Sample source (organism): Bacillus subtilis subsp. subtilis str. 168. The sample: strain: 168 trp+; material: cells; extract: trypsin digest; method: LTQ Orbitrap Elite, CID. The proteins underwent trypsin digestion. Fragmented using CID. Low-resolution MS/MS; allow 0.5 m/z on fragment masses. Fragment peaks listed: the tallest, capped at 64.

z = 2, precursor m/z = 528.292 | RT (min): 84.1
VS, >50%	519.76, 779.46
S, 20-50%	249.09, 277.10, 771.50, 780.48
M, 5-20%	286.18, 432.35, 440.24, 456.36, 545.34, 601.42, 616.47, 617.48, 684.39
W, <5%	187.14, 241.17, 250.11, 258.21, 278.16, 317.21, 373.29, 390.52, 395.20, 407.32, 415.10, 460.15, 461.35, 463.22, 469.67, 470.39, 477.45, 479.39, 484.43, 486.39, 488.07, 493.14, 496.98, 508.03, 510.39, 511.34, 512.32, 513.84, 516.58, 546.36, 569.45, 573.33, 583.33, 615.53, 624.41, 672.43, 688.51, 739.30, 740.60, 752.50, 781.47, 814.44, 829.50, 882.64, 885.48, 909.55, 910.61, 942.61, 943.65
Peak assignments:
249.09,a2
277.10,b2
390.52,y7^2
432.35,y4
440.24,b3
511.34,b4
519.76,precursor-H2O^2
545.34,y5
546.36,y5+i
616.47,y6
617.48,y6+i
624.41,b5
779.46,y7
780.48,y7+i
942.61,y8
943.65,y8+i
Assignment: IYYALDLGK
Confidence: almost certain
Could also be: none
PTMs: none
Elemental formula: C51H78N10O14
Monoisotopic mass: 1054.5699 Da
Bond coverage: 5 of 8
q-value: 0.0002
Protein: UPF0354 protein YtpQ (ytpQ, O34496)
Position in protein: 120-128
Taxon: Bacillus subtilis
Observed mass: 1054.569 Da
Order not fixed by the main ion series: D6-K9